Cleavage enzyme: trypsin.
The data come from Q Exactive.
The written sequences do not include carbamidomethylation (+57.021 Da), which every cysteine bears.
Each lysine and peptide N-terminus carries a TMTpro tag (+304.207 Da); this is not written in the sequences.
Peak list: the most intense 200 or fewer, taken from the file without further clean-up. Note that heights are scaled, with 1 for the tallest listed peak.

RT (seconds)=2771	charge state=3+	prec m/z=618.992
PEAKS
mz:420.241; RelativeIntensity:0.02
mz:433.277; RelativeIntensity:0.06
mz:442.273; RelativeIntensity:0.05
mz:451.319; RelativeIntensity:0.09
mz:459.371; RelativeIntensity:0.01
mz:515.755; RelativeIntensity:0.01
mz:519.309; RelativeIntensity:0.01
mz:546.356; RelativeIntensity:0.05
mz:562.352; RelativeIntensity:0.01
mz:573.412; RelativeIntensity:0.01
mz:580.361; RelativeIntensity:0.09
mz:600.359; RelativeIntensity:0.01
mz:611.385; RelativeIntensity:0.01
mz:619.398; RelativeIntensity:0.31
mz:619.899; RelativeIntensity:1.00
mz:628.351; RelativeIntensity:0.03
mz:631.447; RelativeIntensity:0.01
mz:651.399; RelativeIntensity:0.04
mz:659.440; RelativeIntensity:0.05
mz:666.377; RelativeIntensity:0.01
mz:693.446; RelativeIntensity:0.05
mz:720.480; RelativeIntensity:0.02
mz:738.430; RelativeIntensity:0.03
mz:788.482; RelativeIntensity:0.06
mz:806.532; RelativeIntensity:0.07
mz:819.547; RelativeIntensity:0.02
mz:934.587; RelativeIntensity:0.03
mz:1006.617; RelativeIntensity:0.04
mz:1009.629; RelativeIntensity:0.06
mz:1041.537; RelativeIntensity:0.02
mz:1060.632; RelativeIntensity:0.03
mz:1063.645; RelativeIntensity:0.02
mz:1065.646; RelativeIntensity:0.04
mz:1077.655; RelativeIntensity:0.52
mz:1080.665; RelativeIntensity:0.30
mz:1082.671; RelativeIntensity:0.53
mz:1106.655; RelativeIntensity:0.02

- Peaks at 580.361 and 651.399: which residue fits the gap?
  It works out to 71.038, which fits alanine (A) (residue mass 71.037).

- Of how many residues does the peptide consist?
  A total of 10 residues.

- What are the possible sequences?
  #1 HWWTDSSAEK [confident]

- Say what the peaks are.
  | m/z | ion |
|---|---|
| 451.319 | y1 |
| 580.361 | y2 |
| 651.399 | y3 |
| 738.430 | y4 |
| 1041.537 | y7 |
| 442.273 | b1 |
| 628.351 | b2 |
| 515.755 | b5(2+) |
| 562.352 | y2-H2O |
| 600.359 | a2 |

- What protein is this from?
  Collagen alpha-1(III) chain (COL3A1, P02461), residues 1314 to 1323.

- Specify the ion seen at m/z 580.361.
  The ion y2 gives the peak at m/z 580.361; it corresponds to the last 2 residues (EK), charge 1+.

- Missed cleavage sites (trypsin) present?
  Zero.